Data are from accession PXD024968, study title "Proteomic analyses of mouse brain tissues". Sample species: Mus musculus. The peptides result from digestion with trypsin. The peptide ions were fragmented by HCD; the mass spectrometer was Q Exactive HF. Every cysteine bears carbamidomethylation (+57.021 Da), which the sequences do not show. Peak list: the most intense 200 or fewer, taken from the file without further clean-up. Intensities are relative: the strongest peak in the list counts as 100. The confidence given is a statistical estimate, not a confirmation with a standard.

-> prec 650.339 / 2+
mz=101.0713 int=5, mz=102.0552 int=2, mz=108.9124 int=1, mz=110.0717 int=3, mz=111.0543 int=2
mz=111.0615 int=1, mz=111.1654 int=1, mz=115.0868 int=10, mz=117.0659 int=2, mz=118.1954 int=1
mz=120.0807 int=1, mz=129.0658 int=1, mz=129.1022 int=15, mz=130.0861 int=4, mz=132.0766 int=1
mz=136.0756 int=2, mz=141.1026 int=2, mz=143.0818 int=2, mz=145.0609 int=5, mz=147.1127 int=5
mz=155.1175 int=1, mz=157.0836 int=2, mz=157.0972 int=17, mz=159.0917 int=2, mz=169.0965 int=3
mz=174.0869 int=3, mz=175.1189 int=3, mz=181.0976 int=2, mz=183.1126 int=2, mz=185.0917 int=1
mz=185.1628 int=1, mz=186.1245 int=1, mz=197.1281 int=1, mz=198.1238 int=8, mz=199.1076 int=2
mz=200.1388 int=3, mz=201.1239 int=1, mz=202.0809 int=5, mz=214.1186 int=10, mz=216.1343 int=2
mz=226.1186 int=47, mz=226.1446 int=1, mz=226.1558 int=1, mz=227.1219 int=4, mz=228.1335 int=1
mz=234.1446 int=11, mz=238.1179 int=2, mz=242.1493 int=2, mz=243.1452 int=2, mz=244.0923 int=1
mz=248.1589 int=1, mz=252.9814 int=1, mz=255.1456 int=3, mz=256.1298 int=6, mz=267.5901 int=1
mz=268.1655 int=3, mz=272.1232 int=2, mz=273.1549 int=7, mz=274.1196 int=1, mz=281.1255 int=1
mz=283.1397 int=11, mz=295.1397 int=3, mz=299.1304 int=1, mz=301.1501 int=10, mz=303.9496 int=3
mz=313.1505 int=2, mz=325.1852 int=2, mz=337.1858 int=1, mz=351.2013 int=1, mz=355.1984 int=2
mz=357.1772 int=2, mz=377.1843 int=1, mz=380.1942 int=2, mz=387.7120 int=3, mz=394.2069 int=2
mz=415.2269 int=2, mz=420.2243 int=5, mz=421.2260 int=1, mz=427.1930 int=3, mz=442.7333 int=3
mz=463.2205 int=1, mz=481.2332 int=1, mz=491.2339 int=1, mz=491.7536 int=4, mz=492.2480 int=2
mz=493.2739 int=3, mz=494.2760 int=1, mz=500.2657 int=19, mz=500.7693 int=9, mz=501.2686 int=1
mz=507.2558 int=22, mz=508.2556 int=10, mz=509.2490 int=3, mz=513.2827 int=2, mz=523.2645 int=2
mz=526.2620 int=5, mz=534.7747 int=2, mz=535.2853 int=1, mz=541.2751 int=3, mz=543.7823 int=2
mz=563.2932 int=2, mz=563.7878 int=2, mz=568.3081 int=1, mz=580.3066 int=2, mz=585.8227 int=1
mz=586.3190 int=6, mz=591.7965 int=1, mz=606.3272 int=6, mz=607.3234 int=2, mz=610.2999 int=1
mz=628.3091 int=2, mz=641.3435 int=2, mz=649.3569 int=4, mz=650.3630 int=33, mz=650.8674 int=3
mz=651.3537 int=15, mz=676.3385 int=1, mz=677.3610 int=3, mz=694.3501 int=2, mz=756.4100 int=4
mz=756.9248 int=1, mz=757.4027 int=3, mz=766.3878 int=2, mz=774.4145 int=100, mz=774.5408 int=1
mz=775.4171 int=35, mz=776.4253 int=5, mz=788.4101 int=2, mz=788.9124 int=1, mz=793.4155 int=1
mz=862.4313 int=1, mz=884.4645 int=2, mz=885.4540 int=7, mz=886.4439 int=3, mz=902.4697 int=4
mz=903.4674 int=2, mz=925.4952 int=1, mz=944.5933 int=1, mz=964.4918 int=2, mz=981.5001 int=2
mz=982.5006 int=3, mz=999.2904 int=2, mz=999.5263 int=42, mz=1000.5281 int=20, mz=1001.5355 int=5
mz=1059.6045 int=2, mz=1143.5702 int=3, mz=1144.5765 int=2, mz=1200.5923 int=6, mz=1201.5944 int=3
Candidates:
  VGGSPQPAVSWSK 0.99
PTMs: none; Chemical formula: C58H90N16O18; Monoisotopic mass: 1298.6619 Da; Intensity explained: 73%; Cleavages seen: 12 of 12; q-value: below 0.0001; Protein: Obscurin (Obscn, A2AAJ9); Organism: Mus musculus; Observed mass: 1298.663 Da; Residues the ladder does not order: none
Ions assigned: {"101.0713": "immonium Q", "117.0659": "int. GS-CO", "129.1022": "a2", "130.0861": "y1-NH3", "141.1026": "int. PA-CO", "145.0609": "int. GS", "147.1127": "y1", "157.0972": "b2", "159.0917": "immonium W", "169.0965": "int. PA", "185.0917": "int. SP", "186.1245": "a3", "198.1238": "int. PQ-CO", "202.0809": "int. GGS", "214.1186": "b3", "216.1343": "y2-H2O", "226.1186": "int. PQ", "227.1219": "int. PQ iso1", "234.1446": "y2", "268.1655": "int. PAV", "273.1549": "a4", "274.1196": "int. SW", "283.1397": "b4-H2O", "295.1397": "int. SPQ-H2O", "301.1501": "b4", "313.1505": "int. SPQ", "355.1984": "int. PAVS", "380.1942": "b5-H2O", "387.7120": "y7^2", "394.2069": "int. PQPA", "420.2243": "y3", "421.2260": "y3 iso1", "442.7333": "y8-H2O^2", "491.7536": "y9-NH3^2", "493.2739": "int. PQPAV", "494.2760": "int. PQPAV iso1", "500.2657": "y9^2", "500.7693": "y9^2 iso1", "501.2686": "y9^2 iso2", "507.2558": "y4", "508.2556": "y4 iso1", "526.2620": "b6", "534.7747": "y10-H2O^2", "541.2751": "int. PAVSW", "543.7823": "y10^2", "563.2932": "y11-H2O^2", "580.3066": "int. PQPAVS", "591.7965": "y12-H2O^2", "606.3272": "y5", "628.3091": "int. PAVSWS", "676.3385": "b8-H2O", "677.3610": "y6", "694.3501": "b8", "756.4100": "y7-H2O", "774.4145": "y7", "775.4171": "y7 iso1", "776.4253": "y7 iso2", "793.4155": "b9", "884.4645": "y8-H2O", "885.4540": "y8-NH3", "902.4697": "y8", "903.4674": "y8 iso1", "982.5006": "y9-NH3", "999.5263": "y9", "1000.5281": "y9 iso1", "1001.5355": "y9 iso2", "1143.5702": "y11", "1144.5765": "y11 iso1", "1200.5923": "y12", "1201.5944": "y12 iso1"}